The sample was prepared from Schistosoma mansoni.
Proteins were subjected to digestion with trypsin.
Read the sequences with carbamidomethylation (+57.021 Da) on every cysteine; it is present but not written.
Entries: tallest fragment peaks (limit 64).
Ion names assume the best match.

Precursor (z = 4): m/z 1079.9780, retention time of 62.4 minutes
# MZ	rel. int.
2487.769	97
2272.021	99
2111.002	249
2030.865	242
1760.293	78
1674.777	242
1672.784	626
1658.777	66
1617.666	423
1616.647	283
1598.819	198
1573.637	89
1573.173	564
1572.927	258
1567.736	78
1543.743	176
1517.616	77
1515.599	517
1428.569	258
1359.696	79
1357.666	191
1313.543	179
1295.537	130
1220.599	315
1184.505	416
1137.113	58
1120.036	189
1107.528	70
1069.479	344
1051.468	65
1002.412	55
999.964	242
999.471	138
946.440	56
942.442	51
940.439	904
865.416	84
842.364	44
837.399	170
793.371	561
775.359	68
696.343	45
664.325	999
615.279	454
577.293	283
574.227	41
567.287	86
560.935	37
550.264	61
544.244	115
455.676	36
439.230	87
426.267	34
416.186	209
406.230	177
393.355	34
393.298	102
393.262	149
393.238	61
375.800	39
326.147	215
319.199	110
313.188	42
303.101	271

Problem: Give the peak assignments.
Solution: y7 664.325, y9 940.439, b13 1672.784, y8 793.371, y14 1515.599, b5 615.279, y11 1184.505, y10 1069.479, b10 1220.599, y15 1616.647, y6 577.293, b2 303.101, y13 1428.569, b17 2111.002, int(PNN) 326.147, b3 416.186, b11 1357.666, b18++ 1120.036, y12 1313.543, y4 406.230, b12 1543.743, b16++ 999.471, y12-H2O 1295.537, b4 544.244, y3 319.199, int(PNNI) 439.230, int(PNNIQ) 567.287, b7 865.416, b9 1107.528, y8-H2O 775.359, y10-H2O 1051.468, b15++ 942.442, int(IQA) 313.188, int(IQAI) 426.267

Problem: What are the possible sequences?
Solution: [Acetyl]-MEIQAIHQNLHWEPNNIQNANYTSDEDEFESGNSTAK
Confidence: 99%

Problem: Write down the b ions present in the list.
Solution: b2, b3, b4, b5, b7, b9, b10, b11, b12, b13, b15, b16, b17 and b18.